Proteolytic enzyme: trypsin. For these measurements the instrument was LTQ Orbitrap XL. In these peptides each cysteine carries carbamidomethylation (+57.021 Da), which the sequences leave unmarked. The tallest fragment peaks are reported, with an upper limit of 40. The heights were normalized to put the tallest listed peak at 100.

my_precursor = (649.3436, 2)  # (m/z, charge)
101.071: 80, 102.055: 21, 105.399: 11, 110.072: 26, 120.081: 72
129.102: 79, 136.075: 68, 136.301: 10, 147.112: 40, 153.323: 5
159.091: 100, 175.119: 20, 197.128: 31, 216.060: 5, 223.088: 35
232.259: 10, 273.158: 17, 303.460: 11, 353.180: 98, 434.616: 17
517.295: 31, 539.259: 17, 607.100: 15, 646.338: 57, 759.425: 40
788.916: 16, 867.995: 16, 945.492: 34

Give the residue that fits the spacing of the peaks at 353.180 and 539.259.
The match is tryptophan (W): gap 186.079, residue mass 186.079.

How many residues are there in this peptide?
Number of residues: 10.

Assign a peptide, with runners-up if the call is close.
{"[Gln->pyro-Glu]-QLQWLEEQLK": "99%"}

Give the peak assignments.
147.112: y1, 517.295: y4, 646.338: y5, 759.425: y6, 945.492: y7, 353.180: b3, 539.259: b4, 129.102: y1-H2O, 197.128: a2, 101.071: imm. Q, 102.055: imm. E, 159.091: imm. W

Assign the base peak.
The signal at m/z 159.091 is annotated imm. W: the immonium ion of tryptophan.

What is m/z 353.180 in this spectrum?
The peak at m/z 353.180 comes from b3, that is, the first 3 residues (QLQ), charge 1+.

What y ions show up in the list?
y1, y4, y5, y6 and y7.